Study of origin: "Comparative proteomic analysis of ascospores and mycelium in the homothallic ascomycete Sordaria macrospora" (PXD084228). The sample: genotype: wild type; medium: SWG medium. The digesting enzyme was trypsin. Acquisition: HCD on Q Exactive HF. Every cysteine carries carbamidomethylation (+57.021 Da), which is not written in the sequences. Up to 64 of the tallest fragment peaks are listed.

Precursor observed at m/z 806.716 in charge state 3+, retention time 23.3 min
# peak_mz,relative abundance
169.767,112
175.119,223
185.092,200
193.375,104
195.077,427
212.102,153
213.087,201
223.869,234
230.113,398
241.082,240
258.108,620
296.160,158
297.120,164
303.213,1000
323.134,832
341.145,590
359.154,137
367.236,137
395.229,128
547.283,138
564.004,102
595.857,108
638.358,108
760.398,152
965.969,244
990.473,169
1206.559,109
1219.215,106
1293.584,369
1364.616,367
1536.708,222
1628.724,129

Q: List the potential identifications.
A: ETQEPPTVTAASSETENVEDKR
ID confidence: 99%
Not ruled out: n/a

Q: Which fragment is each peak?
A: [(303.213, "y2"), (258.108, "int QE"), (341.145, "b3-H2O"), (230.113, "int TQ"), (1293.584, "y11"), (1364.616, "y12"), (965.969, "y18^2"), (175.119, "y1"), (1536.708, "y14"), (213.087, "b2-H2O"), (990.473, "y8"), (296.160, "int PPT"), (212.102, "int TQ-H2O"), (760.398, "y6"), (547.283, "y4"), (359.154, "b3"), (395.229, "int PPTV"), (1206.559, "y10")]

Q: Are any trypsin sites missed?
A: The sequence shows 1: after K21.